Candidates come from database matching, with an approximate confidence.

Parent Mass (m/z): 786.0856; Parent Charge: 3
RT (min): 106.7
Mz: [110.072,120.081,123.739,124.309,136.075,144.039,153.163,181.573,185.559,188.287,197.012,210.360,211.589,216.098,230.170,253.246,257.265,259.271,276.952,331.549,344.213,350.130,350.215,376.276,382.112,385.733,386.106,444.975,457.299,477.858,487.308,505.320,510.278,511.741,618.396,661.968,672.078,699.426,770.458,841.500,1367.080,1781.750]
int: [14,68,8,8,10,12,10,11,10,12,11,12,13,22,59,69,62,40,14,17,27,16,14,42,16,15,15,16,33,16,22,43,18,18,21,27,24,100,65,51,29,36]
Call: (tmt)-NILEAAFNTNYEEIEK(tmt) (0.99)
Precursor error: -0.6 ppm
Cleavages seen: 8 of 15
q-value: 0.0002
Observed mass: 2355.235 Da
Ion assignments:
b4	699.426
imm(F)	120.081
b5	770.458
whole tag	230.170
b6	841.500
y2	505.320
y1	376.276
b2	457.299
b1	344.213
y2-H2O	487.308
int. NT	216.098
y3	618.396
imm(Y)	136.075

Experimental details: The sample is from Lathyrus oleraceus subsp. oleraceus. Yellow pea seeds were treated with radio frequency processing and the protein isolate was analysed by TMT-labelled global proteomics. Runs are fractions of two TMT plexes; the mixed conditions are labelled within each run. Conditions of this sample: material: seed protein isolate. Digest: trypsin. Instrument used: Q Exactive.